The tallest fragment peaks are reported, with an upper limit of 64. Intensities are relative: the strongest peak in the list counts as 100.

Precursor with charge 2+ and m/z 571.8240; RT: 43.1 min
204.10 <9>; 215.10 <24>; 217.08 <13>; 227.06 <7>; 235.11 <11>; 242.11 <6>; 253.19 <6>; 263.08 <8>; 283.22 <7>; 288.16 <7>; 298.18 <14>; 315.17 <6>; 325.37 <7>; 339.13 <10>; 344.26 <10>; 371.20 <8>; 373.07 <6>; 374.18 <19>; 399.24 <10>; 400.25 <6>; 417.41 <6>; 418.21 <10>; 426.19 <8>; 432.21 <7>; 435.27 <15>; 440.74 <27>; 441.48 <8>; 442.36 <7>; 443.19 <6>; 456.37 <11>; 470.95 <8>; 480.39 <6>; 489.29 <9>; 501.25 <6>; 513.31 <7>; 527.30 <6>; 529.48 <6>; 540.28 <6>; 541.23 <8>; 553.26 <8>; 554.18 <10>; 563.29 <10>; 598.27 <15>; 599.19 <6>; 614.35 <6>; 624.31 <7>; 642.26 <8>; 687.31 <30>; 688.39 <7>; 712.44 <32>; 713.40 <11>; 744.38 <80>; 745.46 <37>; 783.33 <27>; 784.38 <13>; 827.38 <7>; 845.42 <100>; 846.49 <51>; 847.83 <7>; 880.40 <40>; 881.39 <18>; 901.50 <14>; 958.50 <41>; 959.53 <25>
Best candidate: AIITGPTDGIGK (confidence 0.99)
Elemental formula: C50H87N13O17
Theoretical neutral mass: 1141.6343 Da
Error: -0.7 ppm
Share of listed intensity explained: 49%
Cleavages seen: 8 of 11
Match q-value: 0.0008
Marked peaks: 204.10 [y2], 298.18 [b3], 344.26 [y7(2+)], 371.20 [a4], 374.18 [y4], 399.24 [b4], 456.37 [b5], 489.29 [y5], 553.26 [b6], 687.31 [y7], 688.39 [y7 M+1], 744.38 [y8], 745.46 [y8 M+1], 827.38 [y9-18], 845.42 [y9], 846.49 [y9 M+1], 958.50 [y10], 959.53 [y10 M+1]

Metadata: In terms of species, the sample is from Arabidopsis thaliana. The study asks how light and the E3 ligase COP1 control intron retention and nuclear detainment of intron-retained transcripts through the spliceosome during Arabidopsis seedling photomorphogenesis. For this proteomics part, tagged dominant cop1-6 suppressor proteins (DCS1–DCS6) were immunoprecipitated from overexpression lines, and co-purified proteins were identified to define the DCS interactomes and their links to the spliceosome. Experimental condition: genotype: DCS5 overexpression (YFP tag); treatment: immunoprecipitation bait DCS5 (YFP tag). Digestion was done with trypsin. Note that the data were acquired on Orbitrap Fusion with HCD fragmentation. Fragment masses are of low resolution, good to about 0.5 m/z.